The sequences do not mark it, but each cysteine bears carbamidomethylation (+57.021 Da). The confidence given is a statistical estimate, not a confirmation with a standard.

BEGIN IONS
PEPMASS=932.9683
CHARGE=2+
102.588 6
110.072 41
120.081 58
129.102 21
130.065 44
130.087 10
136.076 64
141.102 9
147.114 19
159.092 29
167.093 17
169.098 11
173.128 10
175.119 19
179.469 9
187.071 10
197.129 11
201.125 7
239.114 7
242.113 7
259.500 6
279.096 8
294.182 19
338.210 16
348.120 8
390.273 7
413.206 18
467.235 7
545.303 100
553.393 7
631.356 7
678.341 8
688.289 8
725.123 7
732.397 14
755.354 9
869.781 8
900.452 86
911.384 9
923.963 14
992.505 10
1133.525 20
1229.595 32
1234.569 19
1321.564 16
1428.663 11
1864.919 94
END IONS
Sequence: [Gln->pyro-Glu]-QILVGHTGTGGMTFSTFK [90%]
PTMs: cyclisation to pyroglutamate on the N-terminus | Formula: C84H129N21O25S | Mass error: +1.7 ppm | Intensity explained: 39% | Cleavages seen: 6 of 17 | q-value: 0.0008 | Protein: Uncharacterized protein (Tb09.211.1470, Q38E08) | Protein's organism: Trypanosoma brucei | Measured neutral mass: 1863.922 Da
Fragment annotation: 110.072 H immonium, 120.081 F immonium, 129.102 y1-H2O, 130.087 y1-NH3, 147.114 y1, 197.129 a2, 294.182 y2, 338.210 b3, 631.356 b6, 732.397 b7, 755.354 y15-H2O 2+, 923.963 prec-H2O 2+, 1133.525 y11, 1234.569 y12, 1428.663 y14, 1864.919 prec

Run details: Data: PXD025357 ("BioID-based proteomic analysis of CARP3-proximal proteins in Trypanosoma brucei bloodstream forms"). Biological source: Trypanosoma brucei. Sample conditions: material: cells; time: bloodstream form. Digestion enzyme: trypsin. The instrument was Q Exactive. The software merged each recognised isotope cluster into one peak at charge 1.